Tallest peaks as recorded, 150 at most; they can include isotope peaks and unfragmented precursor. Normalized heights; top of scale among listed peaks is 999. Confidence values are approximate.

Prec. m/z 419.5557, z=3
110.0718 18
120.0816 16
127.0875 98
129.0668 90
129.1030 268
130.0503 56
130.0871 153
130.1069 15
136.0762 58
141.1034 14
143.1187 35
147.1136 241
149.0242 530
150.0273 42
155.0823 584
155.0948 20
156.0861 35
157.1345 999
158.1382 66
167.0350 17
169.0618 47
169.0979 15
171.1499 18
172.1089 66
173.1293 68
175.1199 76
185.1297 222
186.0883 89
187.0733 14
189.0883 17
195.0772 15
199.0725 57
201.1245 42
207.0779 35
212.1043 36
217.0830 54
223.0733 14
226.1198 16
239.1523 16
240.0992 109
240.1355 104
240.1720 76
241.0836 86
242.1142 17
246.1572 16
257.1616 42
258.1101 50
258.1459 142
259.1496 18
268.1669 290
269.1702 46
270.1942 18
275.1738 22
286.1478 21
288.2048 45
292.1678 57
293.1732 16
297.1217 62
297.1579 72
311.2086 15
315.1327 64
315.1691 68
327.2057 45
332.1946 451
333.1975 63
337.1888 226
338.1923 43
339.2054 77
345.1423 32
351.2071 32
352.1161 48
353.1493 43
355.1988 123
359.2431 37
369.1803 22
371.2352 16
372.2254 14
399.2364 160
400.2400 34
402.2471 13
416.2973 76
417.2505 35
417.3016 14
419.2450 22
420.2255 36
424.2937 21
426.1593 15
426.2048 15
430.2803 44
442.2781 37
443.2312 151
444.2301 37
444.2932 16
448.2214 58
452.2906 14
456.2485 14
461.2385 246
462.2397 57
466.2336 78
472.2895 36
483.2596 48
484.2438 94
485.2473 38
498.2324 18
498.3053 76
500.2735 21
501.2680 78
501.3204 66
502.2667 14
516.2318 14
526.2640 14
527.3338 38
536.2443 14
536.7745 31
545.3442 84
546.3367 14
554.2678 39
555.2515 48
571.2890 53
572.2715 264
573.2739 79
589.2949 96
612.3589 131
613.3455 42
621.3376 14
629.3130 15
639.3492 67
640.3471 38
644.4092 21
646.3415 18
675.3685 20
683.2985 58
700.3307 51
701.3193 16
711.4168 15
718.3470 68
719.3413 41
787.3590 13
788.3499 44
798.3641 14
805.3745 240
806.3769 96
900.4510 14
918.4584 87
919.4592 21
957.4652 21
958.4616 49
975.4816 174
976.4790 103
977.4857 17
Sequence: ALPGLSEQEGQK
How sure: 99%
Mods: none
Chemical formula: C53H89N15O20
Intensity explained: 63%
Backbone bonds with an ion: 10 of 11
From protein: Glypican-1 (GPC1, P35052)
Residues whose order the peaks leave open: A1-L2
Peak identities: 127.0875: internal PG-CO; 129.1030: y1-H2O; 130.0871: y1-NH3; 130.1069: y1-H2O M+1; 147.1136: y1; 155.0823: internal PG; 156.0861: internal PG M+1; 157.1345: a2; 158.1382: a2 M+1; 169.0618: internal EG-H2O; 173.1293: internal LS-CO; 185.1297: b2; 186.0883: internal GQ; 187.0733: internal EG; 189.0883: internal SE-CO; 199.0725: internal SE-H2O; 201.1245: internal LS; 217.0830: internal SE; 240.0992: internal EQ-H2O; 257.1616: y2-H2O; 258.1101: internal EQ; 258.1459: y2-NH3; 259.1496: y2-NH3 M+1; 268.1669: internal LPG; 269.1702: internal LPG M+1; 275.1738: y2; 286.1478: y5-H2O^2; 297.1217: internal QEG-H2O; 311.2086: a4; 315.1327: internal QEG; 315.1691: y3-NH3; 332.1946: y3; 333.1975: y3 M+1; 339.2054: b4; 345.1423: internal SEQ; 355.1988: internal PGLS; 424.2937: a5; 443.2312: y4-H2O; 444.2301: y4-H2O M+1; 452.2906: b5; 461.2385: y4; 462.2397: y4 M+1; 484.2438: internal PGLSE; 485.2473: internal PGLSE M+1; 536.7745: y10^2; 571.2890: y5-H2O; 572.2715: y5-NH3; 573.2739: y5-NH3 M+1; 589.2949: y5; 700.3307: y6-H2O; 701.3193: y6-NH3; 718.3470: y6; 787.3590: y7-H2O; 788.3499: y7-NH3; 805.3745: y7; 806.3769: y7 M+1; 900.4510: y8-H2O; 918.4584: y8; 919.4592: y8 M+1; 957.4652: y9-H2O; 958.4616: y9-NH3; 975.4816: y9; 976.4790: y9 M+1; 977.4857: y9 M+2

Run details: Organism of origin: Homo sapiens. Fragmentation type: HCD.